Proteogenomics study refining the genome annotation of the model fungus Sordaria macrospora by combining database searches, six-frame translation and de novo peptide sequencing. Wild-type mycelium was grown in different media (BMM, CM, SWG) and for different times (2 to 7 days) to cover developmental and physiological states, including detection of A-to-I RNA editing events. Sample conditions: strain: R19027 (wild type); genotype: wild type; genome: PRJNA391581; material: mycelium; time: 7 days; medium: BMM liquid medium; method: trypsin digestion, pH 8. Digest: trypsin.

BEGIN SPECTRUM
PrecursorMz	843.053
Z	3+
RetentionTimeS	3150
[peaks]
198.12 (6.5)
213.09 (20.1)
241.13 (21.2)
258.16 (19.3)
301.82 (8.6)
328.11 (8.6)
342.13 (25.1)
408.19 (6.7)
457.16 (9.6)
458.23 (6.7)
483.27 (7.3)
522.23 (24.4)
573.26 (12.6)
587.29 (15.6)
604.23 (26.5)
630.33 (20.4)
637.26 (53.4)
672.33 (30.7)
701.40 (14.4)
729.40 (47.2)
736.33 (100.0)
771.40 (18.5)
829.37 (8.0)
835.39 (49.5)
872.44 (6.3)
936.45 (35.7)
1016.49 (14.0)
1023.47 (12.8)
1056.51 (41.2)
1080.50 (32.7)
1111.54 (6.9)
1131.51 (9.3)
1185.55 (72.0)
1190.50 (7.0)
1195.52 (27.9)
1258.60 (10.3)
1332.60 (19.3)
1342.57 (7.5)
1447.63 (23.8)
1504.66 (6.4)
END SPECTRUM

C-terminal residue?
Lysine (K).

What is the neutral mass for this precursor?
From (m/z − 1.00728) × 3 we get 2526.137 Da.

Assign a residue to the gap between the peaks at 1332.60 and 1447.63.
The spacing of 115.03 matches aspartate (D), whose residue mass is 115.03.

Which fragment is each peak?
| m/z | ion |
|---|---|
| 213.09 | DP internal |
| 241.13 | b2-NH3 |
| 258.16 | b2 |
| 328.11 | DPD internal |
| 342.13 | PDE internal |
| 408.19 | y3 |
| 457.16 | DPDE internal |
| 458.23 | y4-CH4SO |
| 483.27 | b5 |
| 522.23 | y4 |
| 573.26 | y5-CH4SO |
| 604.23 | PDEFD internal |
| 630.33 | b6 |
| 637.26 | y5 |
| 672.33 | y6-CH4SO |
| 701.40 | a7 |
| 729.40 | b7 |
| 736.33 | y6 |
| 771.40 | y7-CH4SO |
| 835.39 | y7 |
| 872.44 | y8-CH4SO |
| 936.45 | y8 |
| 1023.47 | y9 |
| 1056.51 | b10 |
| 1080.50 | y10 |
| 1185.55 | b11 |
| 1195.52 | y11 |
| 1332.60 | b12 |
| 1342.57 | y12 |
| 1447.63 | b13 |
| 1504.66 | b14 |

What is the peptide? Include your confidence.
TRPGAFVDPDEFDGSTVVDNM(+15.99)NK
Est. probability: 0.99
Runners-up: -

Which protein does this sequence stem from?
NEDD8-activating enzyme E1 catalytic subunit (SMACR_05822, A0A8S8ZHT9), residues 23 to 45.

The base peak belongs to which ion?
Assignment for m/z 736.33: y6, i.e. the last 6 residues (VDNMNK), charge 1+.

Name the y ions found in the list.
y3, y4, y5, y6, y7, y8, y9, y10, y11 and y12.